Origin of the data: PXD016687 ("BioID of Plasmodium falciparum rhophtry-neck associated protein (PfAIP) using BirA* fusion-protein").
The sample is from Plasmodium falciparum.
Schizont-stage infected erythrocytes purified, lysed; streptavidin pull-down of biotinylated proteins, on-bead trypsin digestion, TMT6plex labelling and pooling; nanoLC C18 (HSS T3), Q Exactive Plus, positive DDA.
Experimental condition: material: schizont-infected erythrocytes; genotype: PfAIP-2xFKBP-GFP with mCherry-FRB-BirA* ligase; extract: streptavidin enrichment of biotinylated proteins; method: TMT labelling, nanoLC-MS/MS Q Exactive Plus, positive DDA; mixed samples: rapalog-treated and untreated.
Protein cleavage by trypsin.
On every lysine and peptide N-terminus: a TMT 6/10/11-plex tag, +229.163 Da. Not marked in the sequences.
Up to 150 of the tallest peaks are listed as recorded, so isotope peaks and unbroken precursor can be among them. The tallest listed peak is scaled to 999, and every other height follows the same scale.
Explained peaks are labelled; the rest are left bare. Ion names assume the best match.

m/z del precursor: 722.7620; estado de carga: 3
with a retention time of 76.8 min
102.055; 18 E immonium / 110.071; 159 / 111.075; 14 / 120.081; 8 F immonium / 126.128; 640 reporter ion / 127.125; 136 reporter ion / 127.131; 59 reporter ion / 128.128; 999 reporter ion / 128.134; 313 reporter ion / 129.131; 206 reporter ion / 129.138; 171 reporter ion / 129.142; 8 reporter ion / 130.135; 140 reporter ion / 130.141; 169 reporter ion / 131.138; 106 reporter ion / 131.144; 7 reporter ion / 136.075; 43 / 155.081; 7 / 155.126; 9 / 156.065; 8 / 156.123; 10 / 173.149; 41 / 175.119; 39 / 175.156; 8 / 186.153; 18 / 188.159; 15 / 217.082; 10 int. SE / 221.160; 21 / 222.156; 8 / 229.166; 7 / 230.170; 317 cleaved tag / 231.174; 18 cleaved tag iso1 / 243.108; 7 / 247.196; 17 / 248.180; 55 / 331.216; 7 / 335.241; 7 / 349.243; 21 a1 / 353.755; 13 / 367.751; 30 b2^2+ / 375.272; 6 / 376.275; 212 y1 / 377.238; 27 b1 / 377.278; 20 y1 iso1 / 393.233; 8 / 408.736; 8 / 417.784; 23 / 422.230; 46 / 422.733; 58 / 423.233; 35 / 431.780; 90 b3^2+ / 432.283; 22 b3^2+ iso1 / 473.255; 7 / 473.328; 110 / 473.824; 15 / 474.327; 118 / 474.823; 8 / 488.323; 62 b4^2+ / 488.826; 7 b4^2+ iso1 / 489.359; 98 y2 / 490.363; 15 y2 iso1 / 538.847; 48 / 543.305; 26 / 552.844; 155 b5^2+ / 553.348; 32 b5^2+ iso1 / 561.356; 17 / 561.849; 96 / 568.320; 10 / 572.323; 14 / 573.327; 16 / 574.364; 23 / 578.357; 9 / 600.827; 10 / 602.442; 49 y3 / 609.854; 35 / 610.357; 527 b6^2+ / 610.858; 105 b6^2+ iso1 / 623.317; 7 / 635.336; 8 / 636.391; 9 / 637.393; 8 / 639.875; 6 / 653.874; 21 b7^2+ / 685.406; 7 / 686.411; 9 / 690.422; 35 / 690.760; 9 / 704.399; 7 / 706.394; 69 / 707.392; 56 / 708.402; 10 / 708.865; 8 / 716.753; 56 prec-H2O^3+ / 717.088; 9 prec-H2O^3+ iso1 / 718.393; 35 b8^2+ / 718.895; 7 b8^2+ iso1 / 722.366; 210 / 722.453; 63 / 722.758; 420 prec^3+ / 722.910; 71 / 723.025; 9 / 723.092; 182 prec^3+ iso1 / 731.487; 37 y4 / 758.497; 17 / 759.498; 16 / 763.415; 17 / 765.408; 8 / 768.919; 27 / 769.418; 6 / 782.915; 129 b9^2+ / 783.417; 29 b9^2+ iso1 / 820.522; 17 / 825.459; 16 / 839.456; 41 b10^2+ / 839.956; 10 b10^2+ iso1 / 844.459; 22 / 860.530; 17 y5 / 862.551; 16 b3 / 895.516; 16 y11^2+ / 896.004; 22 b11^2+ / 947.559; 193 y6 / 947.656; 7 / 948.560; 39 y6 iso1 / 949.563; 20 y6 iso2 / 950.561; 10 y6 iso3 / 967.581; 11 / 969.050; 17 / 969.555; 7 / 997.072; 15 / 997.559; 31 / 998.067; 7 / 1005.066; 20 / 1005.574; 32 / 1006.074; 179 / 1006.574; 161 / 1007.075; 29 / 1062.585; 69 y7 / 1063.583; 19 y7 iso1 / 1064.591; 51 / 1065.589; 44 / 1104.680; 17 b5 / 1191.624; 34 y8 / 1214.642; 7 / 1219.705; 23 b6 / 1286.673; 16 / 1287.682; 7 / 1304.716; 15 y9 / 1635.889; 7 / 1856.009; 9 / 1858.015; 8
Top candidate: FKQIEDSEEIIK
Certainty: 99%
PTMs: only the fixed ones
Formula: C90[13C]12H167N18[15N]3O29
Calculated monoisotopic mass: 2165.2552 Da
Precursor mass error: +4.1 ppm
Explained intensity: 70%
Cleavages seen: 11 of 11
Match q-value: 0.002
Protein match: Inner membrane complex protein 1c, putative (PF3D7_1003600, Q8IK01)
Position in protein: 140-151
Organism: Plasmodium falciparum
Observed mass: 2165.264 Da
Stretches of unproven order: none